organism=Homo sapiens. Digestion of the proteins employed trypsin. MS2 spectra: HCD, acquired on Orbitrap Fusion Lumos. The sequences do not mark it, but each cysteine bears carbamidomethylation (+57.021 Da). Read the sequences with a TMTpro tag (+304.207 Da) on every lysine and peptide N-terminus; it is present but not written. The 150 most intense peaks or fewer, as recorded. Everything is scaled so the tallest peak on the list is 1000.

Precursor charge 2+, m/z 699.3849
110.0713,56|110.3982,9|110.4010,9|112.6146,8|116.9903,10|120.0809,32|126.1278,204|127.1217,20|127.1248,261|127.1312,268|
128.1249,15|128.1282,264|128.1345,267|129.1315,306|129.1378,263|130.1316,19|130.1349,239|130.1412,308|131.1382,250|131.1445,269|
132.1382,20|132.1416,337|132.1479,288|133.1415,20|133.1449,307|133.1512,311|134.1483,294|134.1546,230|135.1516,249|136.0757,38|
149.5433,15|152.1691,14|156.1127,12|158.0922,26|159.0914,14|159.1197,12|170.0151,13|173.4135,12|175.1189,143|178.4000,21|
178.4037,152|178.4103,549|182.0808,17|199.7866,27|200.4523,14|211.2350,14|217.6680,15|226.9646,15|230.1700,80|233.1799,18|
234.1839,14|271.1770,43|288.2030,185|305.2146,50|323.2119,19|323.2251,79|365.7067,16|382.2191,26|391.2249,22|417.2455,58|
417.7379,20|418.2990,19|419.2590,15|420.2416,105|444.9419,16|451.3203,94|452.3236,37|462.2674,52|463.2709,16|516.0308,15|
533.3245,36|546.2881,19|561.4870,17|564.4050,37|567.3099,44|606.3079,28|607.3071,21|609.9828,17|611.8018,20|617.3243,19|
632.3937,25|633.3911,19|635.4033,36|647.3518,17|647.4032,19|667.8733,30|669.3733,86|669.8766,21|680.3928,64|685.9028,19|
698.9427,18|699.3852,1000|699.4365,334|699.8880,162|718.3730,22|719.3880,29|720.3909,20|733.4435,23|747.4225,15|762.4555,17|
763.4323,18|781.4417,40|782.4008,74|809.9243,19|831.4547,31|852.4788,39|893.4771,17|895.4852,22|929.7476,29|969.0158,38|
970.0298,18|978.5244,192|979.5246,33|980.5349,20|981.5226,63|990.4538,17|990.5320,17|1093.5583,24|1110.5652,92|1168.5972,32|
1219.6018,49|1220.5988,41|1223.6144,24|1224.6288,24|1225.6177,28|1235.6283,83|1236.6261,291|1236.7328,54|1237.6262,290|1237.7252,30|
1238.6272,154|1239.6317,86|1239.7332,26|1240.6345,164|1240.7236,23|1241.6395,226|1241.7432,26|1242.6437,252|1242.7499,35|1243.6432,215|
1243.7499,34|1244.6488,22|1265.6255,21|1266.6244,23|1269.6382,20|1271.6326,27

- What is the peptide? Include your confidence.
  1) N[Deamidated]FITAEELR (prob. 99%)

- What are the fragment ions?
  175.1189 y1, 288.2030 y2, 417.2455 y3, 546.2881 y4, 617.3243 y5, 718.3730 y6, 831.4547 y7, 978.5244 y8, 420.2416 b1, 567.3099 b2, 680.3928 b3, 781.4417 b4, 852.4788 b5, 981.5226 b6, 1110.5652 b7, 158.0922 y1-NH3, 271.1770 y2-NH3, 763.4323 b4-H2O, 699.3852 precursor^2, 120.0809 immonium F, 305.2146 intact tag, 126.1278 reporter ion, 127.1217 reporter ion, 127.1248 reporter ion, 127.1312 reporter ion, 128.1249 reporter ion, 128.1282 reporter ion, 128.1345 reporter ion, 129.1315 reporter ion, 129.1378 reporter ion, 130.1316 reporter ion, 130.1349 reporter ion, 130.1412 reporter ion, 131.1382 reporter ion, 131.1445 reporter ion, 132.1382 reporter ion, 132.1416 reporter ion, 132.1479 reporter ion, 133.1415 reporter ion, 133.1449 reporter ion, 133.1512 reporter ion, 134.1483 reporter ion, 134.1546 reporter ion, 135.1516 reporter ion, 699.8880 precursor^2 iso1, 979.5246 y8 iso1, 980.5349 y8 iso2